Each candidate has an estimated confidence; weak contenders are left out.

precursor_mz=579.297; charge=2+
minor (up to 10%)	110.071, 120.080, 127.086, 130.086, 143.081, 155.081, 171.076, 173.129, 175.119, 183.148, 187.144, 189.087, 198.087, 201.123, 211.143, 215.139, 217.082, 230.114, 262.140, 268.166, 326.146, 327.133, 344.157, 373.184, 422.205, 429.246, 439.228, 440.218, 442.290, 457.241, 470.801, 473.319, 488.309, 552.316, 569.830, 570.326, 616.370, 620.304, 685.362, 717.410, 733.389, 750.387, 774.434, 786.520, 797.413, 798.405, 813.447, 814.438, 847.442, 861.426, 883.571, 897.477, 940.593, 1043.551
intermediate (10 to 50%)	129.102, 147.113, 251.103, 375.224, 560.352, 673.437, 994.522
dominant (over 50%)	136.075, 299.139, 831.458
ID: YYGGTQIIDK (prob. 0.99)
Molecular formula: C53H80N12O17
Share of listed intensity explained: 63%
Backbone bonds with an ion: 9 of 9
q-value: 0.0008
Interpreted peaks: y1 (147.113), y2 (262.140), y3 (375.224), y4 (488.309), y5 (616.370), y6 (717.410), y7 (774.434), y8 (831.458), y9 (994.522), b2 (327.133), y1-H2O (129.102), y1-NH3 (130.086), y8-H2O (813.447), y8-NH3 (814.438), a2 (299.139), TQ internal (230.114), GGTQ internal (344.157), Imm-Y (136.075)

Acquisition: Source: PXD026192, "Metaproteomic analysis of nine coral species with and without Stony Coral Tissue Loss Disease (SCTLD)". Sample conditions: organism: Meandrina meandrites; material: coral nubbin (tissue with skeleton). The sample was digested using trypsin. Acquisition instrument: Orbitrap Fusion Lumos.